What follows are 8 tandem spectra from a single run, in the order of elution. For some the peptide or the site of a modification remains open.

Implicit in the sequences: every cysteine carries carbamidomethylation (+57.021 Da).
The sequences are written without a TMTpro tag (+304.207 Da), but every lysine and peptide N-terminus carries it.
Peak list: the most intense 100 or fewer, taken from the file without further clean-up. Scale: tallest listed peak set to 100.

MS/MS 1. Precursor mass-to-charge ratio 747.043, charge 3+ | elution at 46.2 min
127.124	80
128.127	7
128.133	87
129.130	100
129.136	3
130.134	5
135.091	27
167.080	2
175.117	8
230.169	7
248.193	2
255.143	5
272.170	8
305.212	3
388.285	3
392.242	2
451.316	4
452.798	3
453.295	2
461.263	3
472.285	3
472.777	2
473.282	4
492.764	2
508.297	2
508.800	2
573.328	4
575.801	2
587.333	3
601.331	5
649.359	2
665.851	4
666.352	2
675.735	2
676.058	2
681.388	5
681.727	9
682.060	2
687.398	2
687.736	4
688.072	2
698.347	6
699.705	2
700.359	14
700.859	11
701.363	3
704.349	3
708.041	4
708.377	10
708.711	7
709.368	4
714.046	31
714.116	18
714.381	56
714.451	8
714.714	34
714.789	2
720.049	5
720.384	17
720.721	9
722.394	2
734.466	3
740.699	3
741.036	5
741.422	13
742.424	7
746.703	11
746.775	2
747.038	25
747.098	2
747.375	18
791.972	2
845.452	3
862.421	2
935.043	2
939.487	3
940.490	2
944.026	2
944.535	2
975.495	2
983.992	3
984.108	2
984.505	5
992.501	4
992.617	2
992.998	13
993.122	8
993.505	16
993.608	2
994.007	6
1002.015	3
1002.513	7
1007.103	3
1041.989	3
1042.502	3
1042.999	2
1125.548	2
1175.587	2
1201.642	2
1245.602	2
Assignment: RGLGAGAGAGEES[Phospho]PATSLPR as its M+1 isotope (prob. 98%)
Calculated monoisotopic mass: 2237.1126 Da
Organism: Homo sapiens
What each peak is: reporter ion 129.130, reporter ion 128.133, reporter ion 127.124, prec-H3PO4(3+) iso1 714.381, prec-H3PO4(3+) iso2 714.714, prec-H3PO4(3+) 714.046, prec(3+) iso1 747.038, prec(3+) iso2 747.375, b13-H3PO4(2+) 700.359, y7 741.422, b13-H3PO4(2+) iso1 700.859, prec(3+) 746.703, y2 272.170, y1 175.117, reporter ion 128.127, y7 iso1 742.424, y2-NH3 255.143, prec-NH3(3+) 741.036, reporter ion 130.134, b11(2+) 601.331, b8(2+) iso1 473.282, b12(2+) 665.851, y5 573.328, reporter ion 129.136, intact tag 305.212, b13-H3PO4(2+) iso2 701.363, prec-H2O(3+) 740.699, y4 472.285, y9-H3PO4 939.487, y9-H3PO4 iso1 940.490, y11-H3PO4 1125.548, b11 1201.642, b9(2+) iso1 508.800, b9(2+) 508.297, b8(2+) 472.777, b12(2+) iso1 666.352

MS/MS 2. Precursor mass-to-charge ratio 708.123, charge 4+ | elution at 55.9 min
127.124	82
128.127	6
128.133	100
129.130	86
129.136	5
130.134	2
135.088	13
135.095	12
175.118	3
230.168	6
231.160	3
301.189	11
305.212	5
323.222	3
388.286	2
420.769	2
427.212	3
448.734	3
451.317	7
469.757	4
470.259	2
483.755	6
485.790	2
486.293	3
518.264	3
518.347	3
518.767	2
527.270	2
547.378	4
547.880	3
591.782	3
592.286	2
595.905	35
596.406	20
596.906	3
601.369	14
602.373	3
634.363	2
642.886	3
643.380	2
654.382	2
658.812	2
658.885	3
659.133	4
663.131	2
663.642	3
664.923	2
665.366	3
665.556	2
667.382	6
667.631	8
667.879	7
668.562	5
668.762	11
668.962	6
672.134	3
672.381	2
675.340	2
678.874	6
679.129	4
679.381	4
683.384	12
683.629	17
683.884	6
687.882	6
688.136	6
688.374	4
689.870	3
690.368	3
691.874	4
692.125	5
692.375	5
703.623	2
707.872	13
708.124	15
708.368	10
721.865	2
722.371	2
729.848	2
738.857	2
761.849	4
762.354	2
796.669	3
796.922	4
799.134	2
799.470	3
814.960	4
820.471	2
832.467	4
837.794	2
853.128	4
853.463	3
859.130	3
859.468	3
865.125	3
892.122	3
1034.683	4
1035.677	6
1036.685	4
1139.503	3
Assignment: RAS[Phospho]PGLSM[Oxidation]PSSS[Phospho]PPIKK as its M+1 isotope (prob. 70%); else RAS[Phospho]PGLSM[Oxidation]PSS[Phospho]SPPIKK as its M+1 isotope (prob. 10%); else RAS[Phospho]PGLSM[Oxidation]PS[Phospho]SSPPIKK as its M+1 isotope (prob. 10%)
These differ only in where the modification sits.
Organism: Homo sapiens
What each peak is (first sequence): reporter ion 128.133, reporter ion 129.130, reporter ion 127.124, y5(2+) 595.905, y5(2+) iso1 596.406, prec-H3PO4(4+) iso1 683.629, prec(4+) iso1 708.124, b3-H3PO4 601.369, prec(4+) 707.872, prec-H3PO4(4+) 683.384, b3-H3PO4(2+) 301.189, y1 451.317, prec-H3PO4(4+) iso2 683.884, b6(2+) 483.755, reporter ion 128.127, prec-CH4SO(4+) iso1 692.125, reporter ion 129.136, prec-CH4SO(4+) iso2 692.375, intact tag 305.212, y9(2+) 814.960, y4(2+) 547.378, prec-CH4SO(4+) 691.874, b7-H2O(2+) 518.264, y5(2+) iso2 596.906, b5(2+) 427.212, b8-H2O(2+) 591.782, y4(2+) iso1 547.880, b3-H3PO4 iso1 602.373, b1(2+) 231.160, b7-H2O(2+) iso1 518.767, b7(2+) 527.270, prec-NH3(4+) 703.623, b8-H2O(2+) iso1 592.286, reporter ion 130.134

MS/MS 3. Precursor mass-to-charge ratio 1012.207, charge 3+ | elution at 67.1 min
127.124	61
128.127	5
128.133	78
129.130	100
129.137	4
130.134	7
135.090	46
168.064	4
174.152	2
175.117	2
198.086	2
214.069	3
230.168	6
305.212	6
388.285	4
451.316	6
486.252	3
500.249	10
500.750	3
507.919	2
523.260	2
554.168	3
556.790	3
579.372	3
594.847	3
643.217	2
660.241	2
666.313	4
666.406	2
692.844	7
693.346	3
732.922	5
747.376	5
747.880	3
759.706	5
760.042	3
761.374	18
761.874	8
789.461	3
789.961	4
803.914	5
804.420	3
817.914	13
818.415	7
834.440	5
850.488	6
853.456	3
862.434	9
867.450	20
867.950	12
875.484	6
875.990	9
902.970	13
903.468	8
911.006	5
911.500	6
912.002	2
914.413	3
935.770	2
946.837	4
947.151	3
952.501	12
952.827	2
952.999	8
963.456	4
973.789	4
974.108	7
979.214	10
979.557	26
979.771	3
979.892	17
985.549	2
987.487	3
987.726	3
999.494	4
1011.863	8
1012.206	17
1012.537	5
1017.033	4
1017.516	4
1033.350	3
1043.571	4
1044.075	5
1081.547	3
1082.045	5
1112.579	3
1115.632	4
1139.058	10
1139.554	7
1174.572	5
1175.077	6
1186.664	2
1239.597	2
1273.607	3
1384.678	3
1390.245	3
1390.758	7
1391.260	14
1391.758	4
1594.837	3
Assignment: GQEHKYLLGDAPVS[Phospho]PSSQK as its M+1 isotope (prob. 95%)
Calculated monoisotopic mass: 3032.6154 Da
Organism: Homo sapiens
What each peak is: reporter ion 129.130, reporter ion 128.133, reporter ion 127.124, prec-H3PO4(3+) iso1 979.557, prec-H3PO4(3+) iso2 979.892, prec-H3PO4(3+) 979.214, y6-H2O(2+) 500.249, b10(2+) iso1 875.990, reporter ion 130.134, y1 451.316, y5 850.488, intact tag 305.212, b10(2+) 875.484, b11(2+) iso1 911.500, b14-H3PO4(2+) iso1 1044.075, reporter ion 128.127, b11(2+) 911.006, b7(2+) 732.922, b14-H3PO4(2+) 1043.571, reporter ion 129.137, b8(2+) iso1 789.961, y8-H3PO4 1115.632, y6-H2O(2+) iso1 500.750, b5(2+) 594.847, b8(2+) 789.461, y2 579.372, y3 666.406, y9-H3PO4 1186.664, b11(2+) iso2 912.002

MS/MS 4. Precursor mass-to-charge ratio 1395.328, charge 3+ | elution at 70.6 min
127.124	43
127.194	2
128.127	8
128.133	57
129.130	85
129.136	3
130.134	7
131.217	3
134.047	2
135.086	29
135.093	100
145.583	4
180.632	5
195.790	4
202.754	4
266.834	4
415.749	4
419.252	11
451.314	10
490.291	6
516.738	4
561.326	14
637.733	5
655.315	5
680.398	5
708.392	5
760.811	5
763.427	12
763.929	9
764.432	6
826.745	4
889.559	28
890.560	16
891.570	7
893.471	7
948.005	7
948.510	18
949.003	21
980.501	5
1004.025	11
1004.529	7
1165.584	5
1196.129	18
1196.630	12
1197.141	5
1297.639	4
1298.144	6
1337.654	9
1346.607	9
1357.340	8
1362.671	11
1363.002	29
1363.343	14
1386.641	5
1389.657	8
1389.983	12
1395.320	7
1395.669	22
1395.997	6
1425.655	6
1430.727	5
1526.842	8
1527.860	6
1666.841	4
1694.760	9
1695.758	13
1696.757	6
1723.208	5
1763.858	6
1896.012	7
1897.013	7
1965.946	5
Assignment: NAAFGQSGGAGSDSNS[Phospho]PGNVQPNSAPSVESHPVLEK as its M+2 isotope (prob. 50%); else NAAFGQSGGAGSDS[Phospho]NSPGNVQPNSAPSVESHPVLEK as its M+2 isotope (prob. 10%); else NAAFGQSGGAGS[Phospho]DSNSPGNVQPNSAPSVESHPVLEK as its M+2 isotope (prob. 10%); else NAAFGQSGGAGSDS[Phospho]NSPGN[Deamidated]VQPNSAPSVESHPVLEK as its M+1 isotope (prob. 5%)
What each peak is (first sequence): reporter ion 129.130, reporter ion 128.133, reporter ion 127.124, y5 889.559, y15(2+) iso1 948.510, y5 iso1 890.560, b3 561.326, b16-H3PO4 iso1 1695.758, y11(2+) 763.427, b1 419.252, y1 451.314, y11(2+) iso1 763.929, b16-H3PO4 1694.760, reporter ion 128.127, y5 iso2 891.570, y15(2+) 948.005, b6 893.471, reporter ion 130.134, b16-H3PO4 iso2 1696.757, y11(2+) iso2 764.432, b2 490.291, b4 708.392, b7 980.501, a4 680.398, b10 1165.584, reporter ion 129.136

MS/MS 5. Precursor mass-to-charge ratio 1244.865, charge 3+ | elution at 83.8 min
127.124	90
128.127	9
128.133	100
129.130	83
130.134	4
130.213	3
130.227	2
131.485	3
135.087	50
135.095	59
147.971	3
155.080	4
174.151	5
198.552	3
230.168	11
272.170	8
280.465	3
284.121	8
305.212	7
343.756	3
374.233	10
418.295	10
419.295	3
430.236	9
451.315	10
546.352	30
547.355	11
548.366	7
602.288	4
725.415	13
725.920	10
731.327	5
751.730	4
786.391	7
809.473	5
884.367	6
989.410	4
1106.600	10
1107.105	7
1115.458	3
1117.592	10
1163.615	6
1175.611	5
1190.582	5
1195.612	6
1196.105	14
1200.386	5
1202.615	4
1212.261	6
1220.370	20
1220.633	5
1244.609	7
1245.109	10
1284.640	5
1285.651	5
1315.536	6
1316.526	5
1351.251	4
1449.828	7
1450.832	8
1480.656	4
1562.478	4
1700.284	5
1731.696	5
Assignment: LQPPS[Phospho]PLGPEGSVEESEAEAS[Phospho]GEEEEGDGTPR as its M+2 isotope (prob. 85%)
Calculated monoisotopic mass: 3729.5780 Da
Organism: Homo sapiens
What each peak is: reporter ion 128.133, reporter ion 127.124, reporter ion 129.130, b2 546.352, b2 iso1 547.355, b1 418.295, b7 1117.592, reporter ion 128.127, y4 430.236, y2 272.170, internal GPE 284.121, intact tag 305.212, y13-H3PO4 1315.536, y17-H3PO4 1731.696, b5-H3PO4 809.473, y7 731.327, y6 602.288, y9 989.410, reporter ion 130.134, b1 iso1 419.295

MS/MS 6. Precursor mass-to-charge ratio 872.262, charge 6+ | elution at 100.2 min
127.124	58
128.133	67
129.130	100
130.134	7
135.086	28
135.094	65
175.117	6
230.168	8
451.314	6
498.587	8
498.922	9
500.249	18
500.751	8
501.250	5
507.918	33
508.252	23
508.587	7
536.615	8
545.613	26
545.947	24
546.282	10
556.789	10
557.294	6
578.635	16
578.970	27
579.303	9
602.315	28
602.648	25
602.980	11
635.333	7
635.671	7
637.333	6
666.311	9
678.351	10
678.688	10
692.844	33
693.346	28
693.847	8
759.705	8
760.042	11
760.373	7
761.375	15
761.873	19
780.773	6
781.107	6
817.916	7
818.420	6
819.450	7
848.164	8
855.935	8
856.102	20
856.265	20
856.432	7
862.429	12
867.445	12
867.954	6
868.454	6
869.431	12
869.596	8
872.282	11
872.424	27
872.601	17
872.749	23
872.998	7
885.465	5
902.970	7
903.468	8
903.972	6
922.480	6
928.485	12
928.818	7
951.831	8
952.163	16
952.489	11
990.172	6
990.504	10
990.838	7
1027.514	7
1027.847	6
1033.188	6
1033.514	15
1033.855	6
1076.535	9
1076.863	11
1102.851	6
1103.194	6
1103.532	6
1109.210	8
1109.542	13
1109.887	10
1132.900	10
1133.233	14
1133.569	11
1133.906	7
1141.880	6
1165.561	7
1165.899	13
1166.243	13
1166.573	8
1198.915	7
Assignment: CGSGPVHISGQHLVAVEEDAES[Phospho]EDEEEEDVKLLSISGKR as its M+1 isotope (prob. 95%)
Calculated monoisotopic mass: 5226.5850 Da
Organism: Homo sapiens
What each peak is: reporter ion 129.130, reporter ion 128.133, reporter ion 127.124, b12(3+) 507.918, b11(2+) 692.844, b11(2+) iso1 693.346, b15(3+) 602.315, b14(3+) iso1 578.970, b13(3+) 545.613, b15(3+) iso1 602.648, b13(3+) iso1 545.947, b12(3+) iso1 508.252, b12(2+) iso1 761.873, b7(2+) 500.249, b14(3+) 578.635, b12(2+) 761.375, y25(3+) iso1 1165.899, y25(3+) iso2 1166.243, b14(2+) 867.445, b6 862.429, b15(3+) iso2 602.980, b19(3+) iso1 760.042, b17(3+) iso1 678.688, b13(3+) iso2 546.282, b8(2+) 556.789, b17(3+) 678.351, b14(3+) iso2 579.303, b4 666.311, b15(2+) iso1 903.468, y25(3+) iso3 1166.573, b7(2+) iso1 500.751, b19(3+) 759.705, b11(2+) iso2 693.847, b19(3+) iso2 760.373, reporter ion 130.134, b16(3+) iso1 635.671, b15(2+) 902.970, b12(3+) iso2 508.587, b16(3+) 635.333, y25(3+) 1165.561, b13(2+) 817.916, y24(3+) 1141.880, b14(2+) iso1 867.954, b8(2+) iso1 557.294, y15(3+) iso1 781.107, y1 175.117, b14(2+) iso2 868.454, y15(3+) 780.773, b15(2+) iso2 903.972, b13(2+) iso1 818.420, b7(2+) iso2 501.250

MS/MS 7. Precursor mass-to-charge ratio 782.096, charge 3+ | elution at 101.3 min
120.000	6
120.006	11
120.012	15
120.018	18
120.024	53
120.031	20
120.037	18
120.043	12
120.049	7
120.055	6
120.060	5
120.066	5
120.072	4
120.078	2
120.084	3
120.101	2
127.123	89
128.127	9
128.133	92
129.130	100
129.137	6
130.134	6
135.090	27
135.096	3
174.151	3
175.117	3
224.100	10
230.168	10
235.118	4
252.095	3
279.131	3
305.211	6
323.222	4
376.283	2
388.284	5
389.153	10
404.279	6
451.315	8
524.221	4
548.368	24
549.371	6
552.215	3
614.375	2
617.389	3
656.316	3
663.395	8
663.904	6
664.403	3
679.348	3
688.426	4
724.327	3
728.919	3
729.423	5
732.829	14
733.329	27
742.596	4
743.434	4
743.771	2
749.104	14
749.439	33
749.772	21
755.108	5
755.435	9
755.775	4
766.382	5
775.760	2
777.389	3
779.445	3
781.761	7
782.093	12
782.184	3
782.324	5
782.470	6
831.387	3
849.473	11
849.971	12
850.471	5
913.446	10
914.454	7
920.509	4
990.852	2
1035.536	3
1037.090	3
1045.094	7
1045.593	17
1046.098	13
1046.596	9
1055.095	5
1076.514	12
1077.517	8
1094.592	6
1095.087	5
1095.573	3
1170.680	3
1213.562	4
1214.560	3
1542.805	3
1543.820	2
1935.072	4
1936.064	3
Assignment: VKLNFDMTAS[Phospho]PK as its M+1 isotope (prob. 98%)
Calculated monoisotopic mass: 2342.2891 Da
Organism: Homo sapiens
What each peak is: reporter ion 129.130, reporter ion 128.133, reporter ion 127.123, prec-H3PO4(3+) iso1 749.439, y2 548.368, prec-H3PO4(3+) iso2 749.772, prec-H3PO4(3+) 749.104, prec(3+) iso1 782.093, b10-H3PO4(2+) iso1 849.971, b10-H3PO4(2+) 849.473, reporter ion 128.127, b6(2+) 663.395, y1 451.315, prec(3+) 781.761, intact tag 305.211, b1 404.279, y2 iso1 549.371, reporter ion 130.134, reporter ion 129.137, b7(2+) iso1 729.423, b10-H3PO4(2+) iso2 850.471, y4-H3PO4 688.426, y6-H3PO4 920.509, y3-H3PO4 617.389, b7(2+) 728.919, b8(2+) 779.445, y7-H3PO4 1035.536, prec-H2O(3+) 775.760, immonium F 120.078, a1 376.283

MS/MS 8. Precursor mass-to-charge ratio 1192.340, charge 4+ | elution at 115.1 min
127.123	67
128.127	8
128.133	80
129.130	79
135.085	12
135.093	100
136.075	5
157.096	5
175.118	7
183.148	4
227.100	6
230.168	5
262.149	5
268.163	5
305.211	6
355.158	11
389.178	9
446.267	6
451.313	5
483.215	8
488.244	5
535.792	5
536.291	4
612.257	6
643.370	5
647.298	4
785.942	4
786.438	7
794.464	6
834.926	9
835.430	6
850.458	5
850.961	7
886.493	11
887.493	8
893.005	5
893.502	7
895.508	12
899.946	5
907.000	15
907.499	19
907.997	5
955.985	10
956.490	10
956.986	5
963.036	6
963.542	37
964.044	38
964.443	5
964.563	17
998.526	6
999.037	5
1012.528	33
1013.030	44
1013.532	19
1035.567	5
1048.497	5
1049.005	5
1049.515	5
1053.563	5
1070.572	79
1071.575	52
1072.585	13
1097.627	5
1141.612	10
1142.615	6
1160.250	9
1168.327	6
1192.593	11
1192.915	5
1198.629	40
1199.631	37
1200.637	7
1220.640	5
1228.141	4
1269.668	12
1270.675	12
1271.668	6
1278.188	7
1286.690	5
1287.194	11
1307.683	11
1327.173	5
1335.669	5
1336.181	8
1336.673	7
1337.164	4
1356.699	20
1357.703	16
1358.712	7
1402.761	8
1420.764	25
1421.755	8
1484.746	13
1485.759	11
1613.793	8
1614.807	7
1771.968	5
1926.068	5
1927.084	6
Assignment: GVHKEGS[Phospho]LGDELLPLGYSEPEQQEGASAGAPSPTLELASR as its M+1 isotope (prob. 90%)
Calculated monoisotopic mass: 4764.3781 Da
Organism: Homo sapiens
What each peak is: reporter ion 128.133, y10 1070.572, reporter ion 129.130, reporter ion 127.123, y10 iso1 1071.575, b13(2+) iso1 1013.030, y12 1198.629, b13-H3PO4(2+) iso1 964.044, b13-H3PO4(2+) 963.542, y12 iso1 1199.631, b13(2+) 1012.528, y14 1356.699, b12-H3PO4(2+) iso1 907.499, b13(2+) iso2 1013.532, y14 iso1 1357.703, b12-H3PO4(2+) 907.000, y16 1484.746, y10 iso2 1072.585, y13 iso1 1270.675, y13 1269.668, y16 iso1 1485.759, y8 886.493, internal PEQ 355.158, b19-H3PO4(2+) iso1 1287.194, y11 1141.612, b12(2+) 955.985, b12(2+) iso1 956.490, b10(2+) 834.926, internal PEQQ 483.215, y17 1613.793, b19(2+) iso1 1336.181, y8 iso1 887.493, reporter ion 128.127, y1 175.118, y12 iso2 1200.637, b10-H3PO4(2+) iso1 786.438, b19(2+) iso2 1336.673, y14 iso2 1358.712, y17 iso1 1614.807, b11-H3PO4(2+) iso1 850.961, b13-H3PO4 iso1 1927.084, b10(2+) iso1 835.430, internal EP 227.100, y11 iso1 1142.615, y4 446.267, y13 iso2 1271.668, internal PEQQE 612.257, intact tag 305.211, b19-H3PO4(2+) 1286.690, b12-H3PO4(2+) iso2 907.997, y10(2+) 535.792, y21(2+) iso1 1049.005, b19(2+) 1335.669, internal PLG 268.163, y2 262.149, y21(2+) 1048.497, y21(2+) iso2 1049.515, b19-NH3(2+) 1327.173, b7-H3PO4(2+) 643.370, b12(2+) iso2 956.986, b11-H3PO4(2+) 850.458, immonium Y 136.075, b13-H3PO4 1926.068, internal PLGYSE 647.298, b10-H3PO4(2+) 785.942, b19(2+) iso3 1337.164, y10(2+) iso1 536.291

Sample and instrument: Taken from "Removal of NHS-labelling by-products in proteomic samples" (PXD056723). Species listed for the study: Homo sapiens and Bos taurus. Recorded for this sample: strain: Expi293; material: cell line tryptic peptides; treatment: pooled quench conditions; extract: phosphopeptide enriched (Zr IMAC); pooled channels: Tris, hydroxylamine, methylamine quench. The proteins were cleaved with trypsin. Precursors were fragmented using HCD; instrument: Orbitrap Ascend.